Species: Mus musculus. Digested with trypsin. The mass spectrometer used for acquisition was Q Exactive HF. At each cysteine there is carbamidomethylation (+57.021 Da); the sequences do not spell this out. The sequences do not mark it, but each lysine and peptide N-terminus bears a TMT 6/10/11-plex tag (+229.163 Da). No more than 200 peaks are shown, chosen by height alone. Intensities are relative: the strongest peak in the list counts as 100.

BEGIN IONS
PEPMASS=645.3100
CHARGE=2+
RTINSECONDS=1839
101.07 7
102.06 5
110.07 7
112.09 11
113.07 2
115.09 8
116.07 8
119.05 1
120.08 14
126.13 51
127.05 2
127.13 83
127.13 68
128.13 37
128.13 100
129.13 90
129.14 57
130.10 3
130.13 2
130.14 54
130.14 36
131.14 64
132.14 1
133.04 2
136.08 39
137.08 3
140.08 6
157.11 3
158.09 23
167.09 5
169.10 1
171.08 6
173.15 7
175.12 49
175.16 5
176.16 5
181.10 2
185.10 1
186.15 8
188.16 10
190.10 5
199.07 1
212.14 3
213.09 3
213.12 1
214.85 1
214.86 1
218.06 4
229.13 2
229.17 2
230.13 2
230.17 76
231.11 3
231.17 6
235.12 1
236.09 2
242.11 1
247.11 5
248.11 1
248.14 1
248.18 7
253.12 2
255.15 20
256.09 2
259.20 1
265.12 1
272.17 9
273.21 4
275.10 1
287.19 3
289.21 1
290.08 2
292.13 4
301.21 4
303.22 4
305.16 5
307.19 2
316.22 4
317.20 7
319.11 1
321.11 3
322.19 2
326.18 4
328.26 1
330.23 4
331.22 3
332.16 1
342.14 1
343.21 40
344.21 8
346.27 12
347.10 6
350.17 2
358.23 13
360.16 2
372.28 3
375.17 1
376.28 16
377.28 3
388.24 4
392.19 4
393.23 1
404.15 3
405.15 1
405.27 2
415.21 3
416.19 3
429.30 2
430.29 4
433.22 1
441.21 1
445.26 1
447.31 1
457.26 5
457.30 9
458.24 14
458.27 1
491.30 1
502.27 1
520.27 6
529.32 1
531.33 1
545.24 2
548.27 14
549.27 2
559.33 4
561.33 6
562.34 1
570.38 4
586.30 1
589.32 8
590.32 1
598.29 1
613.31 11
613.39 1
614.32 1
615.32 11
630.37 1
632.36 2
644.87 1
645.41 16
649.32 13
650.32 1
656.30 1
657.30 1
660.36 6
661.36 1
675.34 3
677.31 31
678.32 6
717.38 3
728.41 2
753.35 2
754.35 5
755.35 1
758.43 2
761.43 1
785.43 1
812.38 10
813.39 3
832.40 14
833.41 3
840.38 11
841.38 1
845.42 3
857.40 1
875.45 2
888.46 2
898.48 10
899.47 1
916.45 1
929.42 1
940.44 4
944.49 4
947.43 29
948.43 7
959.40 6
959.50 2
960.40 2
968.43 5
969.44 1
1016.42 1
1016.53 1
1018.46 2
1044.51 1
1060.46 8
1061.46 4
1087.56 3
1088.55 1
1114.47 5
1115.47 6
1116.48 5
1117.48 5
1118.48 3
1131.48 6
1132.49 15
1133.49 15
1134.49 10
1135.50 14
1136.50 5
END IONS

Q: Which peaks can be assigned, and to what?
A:
101.07  imm Q
102.06  imm E
112.09  imm R-NH3
120.08  imm F
126.13  reporter ion
127.13  reporter ion
127.13  reporter ion
128.13  reporter ion
128.13  reporter ion
129.13  reporter ion
129.14  reporter ion
130.13  reporter ion
130.14  reporter ion
130.14  reporter ion
131.14  reporter ion
132.14  reporter ion isotope
133.04  imm C(cam)
136.08  imm Y
137.08  imm Y isotope
157.11  y1-H2O+
158.09  y1-NH3+
175.12  y1+
230.17  tag ion
231.17  tag ion isotope
303.22  a1+
305.16  y2-NH3+
322.19  y2+
331.22  b1+
347.10  internal GCE
388.24  b2+
433.22  y3-NH3+
520.27  a3+
548.27  b3+
549.27  b3+ isotope
613.31  y4+
614.32  y4+ isotope
649.32  a4+
650.32  a4+ isotope
677.31  b4+
678.32  b4+ isotope
812.38  a5+
813.39  a5+ isotope
840.38  b5+
841.38  b5+ isotope
940.44  a6+
959.40  y7+
960.40  y7+ isotope
968.43  b6+
969.44  b6+ isotope

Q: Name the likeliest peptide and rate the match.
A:
* TGCEYQFR: 90%

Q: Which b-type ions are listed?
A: b1, b2, b3, b4, b5 and b6.

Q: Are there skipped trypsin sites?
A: Zero missed sites.

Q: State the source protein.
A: Titin (Ttn, A2ASS6), residues 24096 to 24103.

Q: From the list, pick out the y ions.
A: y1, y2, y4 and y7.